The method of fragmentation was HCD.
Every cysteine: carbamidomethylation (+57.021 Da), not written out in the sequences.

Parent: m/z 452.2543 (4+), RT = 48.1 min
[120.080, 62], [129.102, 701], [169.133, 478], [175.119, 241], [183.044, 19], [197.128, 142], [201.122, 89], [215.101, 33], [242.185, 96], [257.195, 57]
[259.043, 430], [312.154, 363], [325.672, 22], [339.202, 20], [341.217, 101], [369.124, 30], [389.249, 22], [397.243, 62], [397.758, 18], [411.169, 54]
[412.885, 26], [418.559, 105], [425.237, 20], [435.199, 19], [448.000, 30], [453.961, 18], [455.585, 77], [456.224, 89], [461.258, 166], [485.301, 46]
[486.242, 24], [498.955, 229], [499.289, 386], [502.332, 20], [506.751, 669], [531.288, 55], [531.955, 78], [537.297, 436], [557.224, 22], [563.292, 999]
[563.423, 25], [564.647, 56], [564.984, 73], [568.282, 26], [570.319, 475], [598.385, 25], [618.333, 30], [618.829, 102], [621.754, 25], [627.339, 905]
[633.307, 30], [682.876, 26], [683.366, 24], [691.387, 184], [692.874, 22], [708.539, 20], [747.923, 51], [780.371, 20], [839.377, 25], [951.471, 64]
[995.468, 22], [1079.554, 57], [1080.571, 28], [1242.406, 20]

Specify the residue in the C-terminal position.
Arginine, symbol R.

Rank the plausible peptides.
PVDLKKITNFFRGDR
Conf.: 0.99
Other candidates: nothing close

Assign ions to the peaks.
F immonium 120.08
a2 169.13
y1 175.12
b2 197.13
int. VD 215.10
int. LK 242.19
int. KK 257.20
b3 312.15
y5++ 325.67
b6++ 341.22
b7-NH3++ 389.25
a4 397.24
b7++ 397.76
y10+++ 418.56
b4 425.24
parent-NH3++++ 448.00
y7++ 456.22
y11+++ 461.26
y4-NH3 486.24
y12+++ 498.96
y12+++ iso1 499.29
y8++ 506.75
y13+++ 537.30
y9++ 563.29
y14+++ 570.32
y10-H2O++ 618.33
y10-NH3++ 618.83
y10++ 627.34
y5-NH3 633.31
y11-NH3++ 682.88
y11++ 691.39
y12++ 747.92
y6-NH3 780.37
y8-NH3 995.47

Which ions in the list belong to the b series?
b2, b3, b4, b6 and b7.

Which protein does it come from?
Caspase-3 (CASP3, P42574), residues 133 to 147.

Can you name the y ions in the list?
y1, y5, y7, y8, y9, y10, y11, y12, y13 and y14.